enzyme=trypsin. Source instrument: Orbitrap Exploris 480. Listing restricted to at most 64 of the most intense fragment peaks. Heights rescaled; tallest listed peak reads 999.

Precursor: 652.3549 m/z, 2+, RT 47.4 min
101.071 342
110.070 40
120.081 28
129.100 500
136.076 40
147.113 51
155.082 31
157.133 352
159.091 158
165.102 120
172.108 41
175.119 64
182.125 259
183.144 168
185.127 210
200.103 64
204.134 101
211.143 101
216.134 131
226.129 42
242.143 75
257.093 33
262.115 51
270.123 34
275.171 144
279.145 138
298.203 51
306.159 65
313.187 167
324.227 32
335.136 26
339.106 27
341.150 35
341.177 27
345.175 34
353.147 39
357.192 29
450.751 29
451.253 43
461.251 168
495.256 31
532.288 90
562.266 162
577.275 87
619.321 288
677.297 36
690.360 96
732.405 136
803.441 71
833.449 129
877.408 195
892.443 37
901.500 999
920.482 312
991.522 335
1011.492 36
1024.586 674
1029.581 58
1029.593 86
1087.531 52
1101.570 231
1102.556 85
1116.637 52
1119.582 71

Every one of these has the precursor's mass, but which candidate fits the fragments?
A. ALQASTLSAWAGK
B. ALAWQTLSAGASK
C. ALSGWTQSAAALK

Result: A, ALQASTLSAWAGK.

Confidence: 0.99
Peaks accounted for: a2+ at 157.13 | Imm-Q at 101.07 | y10+ at 991.52 | y9+ at 920.48 | y6+ at 619.32 | y11-H2O+ at 1101.57 | b2+ at 185.13 | y4+ at 461.25 | b3+ at 313.19 | Imm-W at 159.09 | y3+ at 275.17 | y7+ at 732.41 | y8+ at 833.45 | y2+ at 204.13 | y5+ at 532.29 | y11-NH3+ at 1102.56 | y11+ at 1119.58 | y1+ at 147.11